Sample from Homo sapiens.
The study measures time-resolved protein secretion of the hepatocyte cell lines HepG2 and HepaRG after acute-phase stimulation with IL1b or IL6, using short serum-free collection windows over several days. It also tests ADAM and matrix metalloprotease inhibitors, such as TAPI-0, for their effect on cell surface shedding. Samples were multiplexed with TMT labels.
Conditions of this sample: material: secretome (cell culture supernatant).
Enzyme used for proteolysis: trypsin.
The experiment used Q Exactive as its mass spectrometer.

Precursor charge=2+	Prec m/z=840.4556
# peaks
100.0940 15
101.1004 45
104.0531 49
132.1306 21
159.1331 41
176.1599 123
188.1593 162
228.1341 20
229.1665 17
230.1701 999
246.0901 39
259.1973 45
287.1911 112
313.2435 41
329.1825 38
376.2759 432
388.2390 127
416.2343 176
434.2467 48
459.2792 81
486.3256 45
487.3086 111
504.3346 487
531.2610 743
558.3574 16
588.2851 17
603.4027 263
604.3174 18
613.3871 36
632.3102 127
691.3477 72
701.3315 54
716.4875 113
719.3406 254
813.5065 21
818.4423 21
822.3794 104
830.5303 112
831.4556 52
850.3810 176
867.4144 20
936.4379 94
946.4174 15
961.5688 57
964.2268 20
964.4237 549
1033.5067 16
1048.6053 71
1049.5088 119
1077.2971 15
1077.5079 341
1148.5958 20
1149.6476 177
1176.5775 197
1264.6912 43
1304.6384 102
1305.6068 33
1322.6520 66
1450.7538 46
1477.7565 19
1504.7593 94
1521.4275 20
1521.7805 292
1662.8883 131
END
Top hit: [+229.1629]-GEDTSMNLVQK[+229.1629]
Match probability: 0.99
Mods: a TMT 6/10/11-plex tag on the N-terminus and a TMT 6/10/11-plex tag on K11; Molecular formula: C65[13C]8H124N16[15N]2O24S; Theoretical neutral mass: 1678.8966 Da; Precursor error: +0.0 ppm; Explained intensity: 78%; Backbone bonds with an ion: 10 of 10; Protein match: Stromelysin-1 (MMP3, P08254); Protein positions: 26-36; Observed mass: 1678.897 Da; Stretches of unproven order: none
Annotation: 376.2759: y1 +K[+229.1629], 504.3346: y2 +Q, 603.4027: y3 +V, 716.4875: y4 +L, 830.5303: y5 +N, 961.5688: y6 +M, 1048.6053: y7 +S, 1149.6476: y8 +T, 287.1911: b1 +[+229.1629]-G, 416.2343: b2 +E, 531.2610: b3 +D, 632.3102: b4 +T, 719.3406: b5 +S, 850.3810: b6 +M, 964.4237: b7 +N, 1077.5079: b8 +L, 1176.5775: b9 +V, 1304.6384: b10 +Q, 486.3256: y2-H2O, 487.3086: y2-NH3, 813.5065: y5-NH3, 701.3315: b5-H2O, 946.4174: b7-H2O, 259.1973: a1, 388.2390: a2, 604.3174: a4, 691.3477: a5, 1049.5088: a8, 831.4556: parent-H2O++, 228.1341: int(NL), 246.0901: int(MN), 104.0531: imm. M, 230.1701: intact tag